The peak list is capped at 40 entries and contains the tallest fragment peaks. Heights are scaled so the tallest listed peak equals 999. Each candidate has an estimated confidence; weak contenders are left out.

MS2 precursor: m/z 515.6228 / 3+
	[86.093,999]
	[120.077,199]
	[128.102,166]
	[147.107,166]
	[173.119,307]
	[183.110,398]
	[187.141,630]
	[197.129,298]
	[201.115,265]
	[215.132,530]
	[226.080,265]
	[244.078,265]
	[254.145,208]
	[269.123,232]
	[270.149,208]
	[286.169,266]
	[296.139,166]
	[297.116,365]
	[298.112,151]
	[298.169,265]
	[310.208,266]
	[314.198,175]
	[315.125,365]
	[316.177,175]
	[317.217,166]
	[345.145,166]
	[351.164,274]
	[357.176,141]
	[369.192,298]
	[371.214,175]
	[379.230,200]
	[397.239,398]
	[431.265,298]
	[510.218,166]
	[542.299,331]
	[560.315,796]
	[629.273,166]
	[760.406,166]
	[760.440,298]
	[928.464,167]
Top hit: VTITIAADSIENAVK (0.90)
Monoisotopic mass: 1543.8457 Da; Matched intensity: 25%; Bond coverage: 4 of 14; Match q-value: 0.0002; Protein: Trigger factor (tig, A6T5H9); Organism: Klebsiella pneumoniae; Neutral mass: 1543.847 Da; Residues the ladder does not order: V1-D8, S9-I10, A13-K15
Peaks accounted for:
| m/z | ion |
|---|---|
| 183.110 | b2-H2O |
| 317.217 | y3 |
| 357.176 | int. IEN |
| 397.239 | b4-H2O |
| 431.265 | y4 |
| 542.299 | y5-H2O |
| 560.315 | y5 |
| 760.406 | y7 |
| 928.464 | y9-H2O |

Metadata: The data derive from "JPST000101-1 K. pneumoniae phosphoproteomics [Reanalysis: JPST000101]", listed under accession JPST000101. Sample: Klebsiella pneumoniae. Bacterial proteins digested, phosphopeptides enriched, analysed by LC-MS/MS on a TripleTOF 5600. Recorded for this sample: extract: phosphopeptide enrichment. The protease used was trypsin. Data were collected on TripleTOF 5600.